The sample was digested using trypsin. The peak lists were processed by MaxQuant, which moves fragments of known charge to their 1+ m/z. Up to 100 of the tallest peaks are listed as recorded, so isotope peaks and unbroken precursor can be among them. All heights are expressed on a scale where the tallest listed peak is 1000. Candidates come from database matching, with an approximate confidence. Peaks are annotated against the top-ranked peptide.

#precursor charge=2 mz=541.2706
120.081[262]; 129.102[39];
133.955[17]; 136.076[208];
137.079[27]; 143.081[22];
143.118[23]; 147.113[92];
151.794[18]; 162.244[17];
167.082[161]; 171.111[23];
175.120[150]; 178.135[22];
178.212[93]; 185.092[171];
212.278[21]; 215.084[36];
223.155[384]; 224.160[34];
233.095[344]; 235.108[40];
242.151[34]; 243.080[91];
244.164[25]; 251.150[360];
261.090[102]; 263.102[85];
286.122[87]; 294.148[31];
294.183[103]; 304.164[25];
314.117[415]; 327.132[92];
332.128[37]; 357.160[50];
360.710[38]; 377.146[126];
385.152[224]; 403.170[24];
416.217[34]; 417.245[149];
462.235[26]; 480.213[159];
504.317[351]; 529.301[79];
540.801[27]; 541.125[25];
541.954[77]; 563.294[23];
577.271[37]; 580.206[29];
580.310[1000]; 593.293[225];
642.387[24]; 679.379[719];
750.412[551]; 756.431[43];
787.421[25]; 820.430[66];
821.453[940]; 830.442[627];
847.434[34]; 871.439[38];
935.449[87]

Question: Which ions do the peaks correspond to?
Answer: y1 +R = 175.120; y2 +E = 304.164; y3 +L = 417.245; y4 +Y = 580.310; y5 +V = 679.379; y6 +A = 750.412; y7 +A = 821.453; b2 +EM = 261.090; b3 +A = 332.128; b4 +A = 403.170; b2-H2O = 243.080; b3-H2O = 314.117; b4-H2O = 385.152; a2 = 233.095; internal AA = 143.081; internal AV-CO = 143.118; internal AV = 171.111; internal AAV = 242.151; Y immonium = 136.076; Y immonium isotope = 137.079

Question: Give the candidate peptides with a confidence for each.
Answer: EMAAVYLER (confidence 0.99)

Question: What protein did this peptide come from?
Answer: E3 ubiquitin-protein ligase (LOC118281573, A0A9R0EBW5, Spodoptera frugiperda), residues 504 to 512 (other genes whose proteins hold it: 2).

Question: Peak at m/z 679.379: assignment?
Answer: m/z: 679.379 | Ion: y5 | Description: the last 5 residues (VYLER), charge 1+

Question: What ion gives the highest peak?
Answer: m/z: 580.310 | Ion: y4 | Description: the last 4 residues (YLER), charge 1+